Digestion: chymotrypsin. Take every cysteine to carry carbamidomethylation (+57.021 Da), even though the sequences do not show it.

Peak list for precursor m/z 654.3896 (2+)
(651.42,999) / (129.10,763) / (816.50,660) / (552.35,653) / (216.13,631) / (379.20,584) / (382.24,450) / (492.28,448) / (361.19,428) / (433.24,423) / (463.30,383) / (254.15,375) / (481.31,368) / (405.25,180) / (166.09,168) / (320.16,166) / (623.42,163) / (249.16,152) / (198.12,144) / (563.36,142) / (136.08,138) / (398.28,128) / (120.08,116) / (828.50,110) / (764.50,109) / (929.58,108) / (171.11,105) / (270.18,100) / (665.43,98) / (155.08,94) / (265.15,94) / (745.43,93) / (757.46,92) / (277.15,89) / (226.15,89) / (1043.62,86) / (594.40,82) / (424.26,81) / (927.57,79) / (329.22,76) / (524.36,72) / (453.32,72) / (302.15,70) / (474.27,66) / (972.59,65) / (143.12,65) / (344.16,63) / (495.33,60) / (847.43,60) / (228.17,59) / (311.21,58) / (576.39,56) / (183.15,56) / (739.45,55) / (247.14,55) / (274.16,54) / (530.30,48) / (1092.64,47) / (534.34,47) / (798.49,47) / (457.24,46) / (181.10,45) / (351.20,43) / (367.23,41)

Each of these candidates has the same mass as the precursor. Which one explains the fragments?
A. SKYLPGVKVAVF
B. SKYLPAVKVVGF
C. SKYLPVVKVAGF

Answer: A
Matched b and y ion counts: 12 for A, 7 for B and 7 for C.

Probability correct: 99%
Fragment ions:
ion	m/z
y1	166.09
y2	265.15
y5	563.36
y8	816.50
y9	929.58
y10	1092.64
b2	216.13
b3	379.20
b4	492.28
b7	745.43
b9	972.59
b10	1043.62
y2-H2O	247.14
b2-H2O	198.12
b3-H2O	361.19
b4-H2O	474.27
a3	351.20
PGV internal	254.15
VAV internal	270.18
LPGV internal	367.23
PGVK internal	382.24
VKVA internal	398.28
KYL internal	405.25
PGVKV internal	481.31
PGVKVA internal	552.35
F immonium	120.08
Y immonium	136.08